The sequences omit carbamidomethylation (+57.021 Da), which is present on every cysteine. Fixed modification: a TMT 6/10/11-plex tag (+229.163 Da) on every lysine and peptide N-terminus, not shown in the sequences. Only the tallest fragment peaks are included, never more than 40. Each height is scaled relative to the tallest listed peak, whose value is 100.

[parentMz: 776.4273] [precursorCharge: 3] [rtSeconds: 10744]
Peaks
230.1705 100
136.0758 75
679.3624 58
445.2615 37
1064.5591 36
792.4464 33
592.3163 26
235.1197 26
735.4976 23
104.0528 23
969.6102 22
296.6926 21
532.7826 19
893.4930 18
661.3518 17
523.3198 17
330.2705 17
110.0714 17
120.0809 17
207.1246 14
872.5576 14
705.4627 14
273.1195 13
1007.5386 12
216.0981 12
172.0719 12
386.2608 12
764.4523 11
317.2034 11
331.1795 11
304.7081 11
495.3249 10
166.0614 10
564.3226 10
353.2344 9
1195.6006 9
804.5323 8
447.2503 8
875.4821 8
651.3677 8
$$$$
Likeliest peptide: SQFSLTNGMYPHKLVF (high)
Modified residues: only the fixed ones
Monoisotopic mass: 2326.2550 Da
Mass error: +2.2 ppm
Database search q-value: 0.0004
From protein: Large ribosomal subunit protein eL6 (Rpl6, P47911)
Species: Mus musculus
Observed mass: 2326.260 Da
Peak annotations:
imm. M	104.0528
imm. H	110.0714
imm. F	120.0809
imm. Y	136.0758
int(NG)	172.0719
int(PH-CO)	207.1246
int(TN)	216.0981
intact tag	230.1705
int(PH)	235.1197
int(TNG)	273.1195
b1	317.2034
b2	445.2615
int(HK)	495.3249
a4	651.3677
b4-H2O	661.3518
b4	679.3624
int(PHKL)	705.4627
y4	735.4976
a5	764.4523
b5	792.4464
int(PHKLV)	804.5323
y5	872.5576
b6-H2O	875.4821
b6	893.4930
y6	969.6102
b7	1007.5386
b8	1064.5591
b9	1195.6006

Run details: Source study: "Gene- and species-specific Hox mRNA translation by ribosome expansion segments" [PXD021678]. Biological source: Mus musculus. 4xS1m aptamer RNA affinity pulldown from cryomilled lysates, RNase A elution, reduction/alkylation, trypsin digestion, C18 desalting, TMT 6plex labelling; nano-UPLC C18 180 min gradient, Orbitrap Elite data-dependent top-15 HCD. The sample: strain: C3H/10T1/2; material: cell lysate; extract: 4xS1m aptamer RNA pulldown, RNase A eluate. Proteins were subjected to digestion with trypsin. For these measurements the instrument was LTQ Orbitrap Elite and fragmentation was done by HCD.